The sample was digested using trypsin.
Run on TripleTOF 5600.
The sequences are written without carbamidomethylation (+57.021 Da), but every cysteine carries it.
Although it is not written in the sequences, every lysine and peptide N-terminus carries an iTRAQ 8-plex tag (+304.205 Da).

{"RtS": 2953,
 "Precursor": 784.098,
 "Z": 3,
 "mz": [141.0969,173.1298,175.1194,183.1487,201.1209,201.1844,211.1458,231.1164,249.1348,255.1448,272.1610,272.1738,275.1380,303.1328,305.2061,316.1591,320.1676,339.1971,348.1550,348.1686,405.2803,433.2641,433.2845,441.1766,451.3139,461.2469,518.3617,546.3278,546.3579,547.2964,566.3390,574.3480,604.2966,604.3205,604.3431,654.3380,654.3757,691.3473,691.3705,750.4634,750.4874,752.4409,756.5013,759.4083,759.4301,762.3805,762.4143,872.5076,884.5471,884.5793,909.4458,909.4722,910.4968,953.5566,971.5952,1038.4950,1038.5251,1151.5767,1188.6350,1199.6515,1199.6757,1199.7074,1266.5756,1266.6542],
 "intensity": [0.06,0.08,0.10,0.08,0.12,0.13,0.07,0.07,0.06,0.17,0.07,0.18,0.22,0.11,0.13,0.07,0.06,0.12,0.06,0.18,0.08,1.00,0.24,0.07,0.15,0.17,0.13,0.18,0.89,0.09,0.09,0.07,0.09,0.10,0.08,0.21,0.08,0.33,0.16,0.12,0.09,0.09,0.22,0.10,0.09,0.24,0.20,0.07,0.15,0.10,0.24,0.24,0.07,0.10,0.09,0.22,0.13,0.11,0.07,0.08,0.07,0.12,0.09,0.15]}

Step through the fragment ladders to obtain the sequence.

The uncharged mass of the precursor at m/z 784.098 (3+) is 2349.272 Da.

From the C-terminus, the y series, with water plus one proton (19.018) as its origin:
y1 175.1194: +156.1016 = R
y2 272.1738: +97.0544 = P
y4 547.2964: +275.1226 = possibly F + Q (order not shown)
y5 604.3205: +57.0241 = G
y6 691.3473: +87.0268 = S
y7 762.3805: +71.0332 = A
y8 909.4458: +147.0653 = F
y9 1038.4950: +129.0492 = E
y10 1151.5767: +113.0817 = L/I
Difference between MH+ and the last y ion: 1198.70 = a gap, not read here

With a proton (1.007) as the starting point, the b ladder from the N-terminus reads:
b1 433.2641: +432.2568 = Q with the terminal +304.21
b2 546.3579: +113.0938 = L/I
b4 756.5013: +210.1434 = possibly L/I + P (order not shown)
b5 884.5471: +128.0458 = Q
b6 971.5952: +87.0481 = S
b8 1199.7074: +228.1122 = possibly D + L/I, or E + V, or M + P (order not shown)

These steps get as far as QL(210.1434 Da)QS(228.1122 Da)LEFASG(275.1226 Da)PR, leaving the gaps open. Any L could be I.

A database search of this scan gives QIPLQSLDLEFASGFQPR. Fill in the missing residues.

PL accounts for the 210.1434 gap (calc. 210.137).
LD accounts for the 228.1122 gap (calc. 228.111).
FQ accounts for the 275.1226 gap (calc. 275.127).
Its calculated mass is 2349.264 Da, and the precursor gives 2349.272.

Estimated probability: 99%
Peak identities: y1 = 175.12, SL internal = 201.12, y2-NH3 = 255.14, y2 = 272.17, EFA internal = 348.16, a1 = 405.28, b1 = 433.26, a2 = 518.36, b2 = 546.36, y4 = 547.30, y5 = 604.32, y6 = 691.35, b4 = 756.50, y7 = 762.38, b5 = 884.55, y8 = 909.45, b6-H2O = 953.56, b6 = 971.60, y9 = 1038.50, y10 = 1151.58, b8 = 1199.71